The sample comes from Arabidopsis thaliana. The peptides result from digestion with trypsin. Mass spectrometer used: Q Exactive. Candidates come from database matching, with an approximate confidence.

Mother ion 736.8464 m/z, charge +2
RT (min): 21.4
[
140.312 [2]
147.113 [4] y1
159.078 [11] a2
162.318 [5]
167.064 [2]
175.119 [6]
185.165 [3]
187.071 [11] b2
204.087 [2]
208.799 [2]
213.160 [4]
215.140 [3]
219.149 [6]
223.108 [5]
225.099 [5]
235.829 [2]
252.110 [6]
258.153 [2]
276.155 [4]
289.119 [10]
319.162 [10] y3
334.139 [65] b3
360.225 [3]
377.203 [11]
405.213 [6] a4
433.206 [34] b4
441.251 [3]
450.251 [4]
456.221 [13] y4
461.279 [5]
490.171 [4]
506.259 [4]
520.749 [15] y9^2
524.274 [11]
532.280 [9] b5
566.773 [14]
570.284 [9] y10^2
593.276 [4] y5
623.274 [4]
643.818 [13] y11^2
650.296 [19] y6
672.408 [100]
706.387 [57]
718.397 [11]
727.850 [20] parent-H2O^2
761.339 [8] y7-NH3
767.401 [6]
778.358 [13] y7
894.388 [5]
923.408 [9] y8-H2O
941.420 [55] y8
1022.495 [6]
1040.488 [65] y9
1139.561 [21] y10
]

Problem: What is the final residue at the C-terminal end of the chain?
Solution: The residue is lysine (K).

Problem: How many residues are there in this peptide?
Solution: 13 residues in total.

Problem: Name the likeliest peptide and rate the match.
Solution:
* DAFVVYQGHHGDK (near certain)

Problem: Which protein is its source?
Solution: NADH dehydrogenase [ubiquinone] iron-sulfur protein 1, mitochondrial (EMB1467, Q9FGI6), residues 597 to 609 (shared; other genes: 5).